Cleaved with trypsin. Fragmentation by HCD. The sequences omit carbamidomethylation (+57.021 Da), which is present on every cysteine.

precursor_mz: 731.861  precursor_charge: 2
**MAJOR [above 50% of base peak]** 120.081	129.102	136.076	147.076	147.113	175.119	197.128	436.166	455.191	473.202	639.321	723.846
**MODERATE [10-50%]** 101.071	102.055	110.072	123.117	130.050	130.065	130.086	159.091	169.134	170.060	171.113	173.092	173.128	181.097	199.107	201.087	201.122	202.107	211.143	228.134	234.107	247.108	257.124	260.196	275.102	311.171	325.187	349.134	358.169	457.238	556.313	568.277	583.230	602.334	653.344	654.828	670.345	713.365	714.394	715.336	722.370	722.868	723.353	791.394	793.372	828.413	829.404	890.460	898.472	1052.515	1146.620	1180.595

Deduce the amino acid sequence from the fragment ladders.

Taking the precursor at m/z 731.861 with its charge of 2+, we get a neutral mass of 1461.707 Da.

The y ladder begins at 19.018 (water plus a proton) and is read from the C-terminus:
y1 147.076: +128.058 = Q
y2 234.107: +87.031 = S
y3 349.134: +115.027 = tentatively D
y4 436.166: +87.032 = S
y5 583.230: +147.064 = F
y7 793.372: +210.142 = a gap (could be L/I + P, in either order)
Whole peptide (MH+) minus the last y ion: 669.34 = an unassigned stretch

For the b series, read from the N-terminus and start from a proton (1.007):
b2 201.122: +200.115 = a gap (could be L/I + S, or T + V, in either order)
b4 457.238: +256.116 = tentatively Q + Q
b5 556.313: +99.075 = V
b6 670.345: +114.032 = N

Sequence with mass gaps: [200.115][256.116]VN[210.142]FS[115.027]SQ.

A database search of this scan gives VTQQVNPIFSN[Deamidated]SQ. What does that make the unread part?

200.115: VT, 200.116 by calculation
256.116: QQ, 256.117 by calculation
210.142: PI, 210.137 by calculation
115.027: N[Deamidated], 115.027 by calculation
Whole peptide: calculated 1461.710 Da, measured 1461.707.

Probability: 99%
Annotated peaks:
imm(Q) 101.07
imm(F) 120.08
y_1-17 130.05
y_1 147.08
a_2 173.13
b_2 201.12
y_2 234.11
b_3-18 311.17
int NPI 325.19
y_3 349.13
int TQQ 358.17
y_4 436.17
b_4 457.24
b_5 556.31
y_5 583.23
b_6 670.35
p-17(2+) 723.35
y_7 793.37